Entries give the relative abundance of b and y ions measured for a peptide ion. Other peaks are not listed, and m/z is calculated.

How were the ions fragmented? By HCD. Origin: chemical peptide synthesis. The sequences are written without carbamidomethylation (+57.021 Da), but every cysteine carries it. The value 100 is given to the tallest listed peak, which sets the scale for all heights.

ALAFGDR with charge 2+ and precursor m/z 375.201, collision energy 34
175.119 96 y1
185.128 46 b2
247.622 2 y4(2+)
256.166 3 b3
283.140 6 y5(2+)
290.146 4 y2
347.167 26 y3
494.236 47 y4
565.273 100 y5
678.357 4 y6

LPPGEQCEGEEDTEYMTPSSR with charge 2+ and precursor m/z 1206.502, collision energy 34
175.119 22 y1
211.144 39 b2
446.236 70 y4
547.283 26 y5
841.387 42 y7
1071.478 29 y9
1101.433 52 y19(2+)
1149.960 100 y20(2+)
1501.611 34 y13

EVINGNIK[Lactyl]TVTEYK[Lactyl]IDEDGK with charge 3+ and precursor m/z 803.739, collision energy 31
147.113 33 y1
204.134 44 y2
229.118 92 b2
319.161 34 y3
342.202 21 b3
438.719 11 y7(2+)
448.204 45 y4
456.245 4 b4
520.251 23 y8(2+)
521.282 3 b9(2+)
563.231 72 y5
627.310 35 b6
635.296 5 y10(2+)
676.315 100 y6
740.394 22 b7
767.393 1 b13(2+)
876.431 57 y7
891.954 6 y14(2+)
923.993 3 b15(2+)
940.510 8 b8
1039.494 48 y8
1041.557 6 b9
1140.626 1 b10
1168.537 22 y9
1269.584 48 y10
1368.653 9 y11
1469.701 18 y12
1669.817 9 y13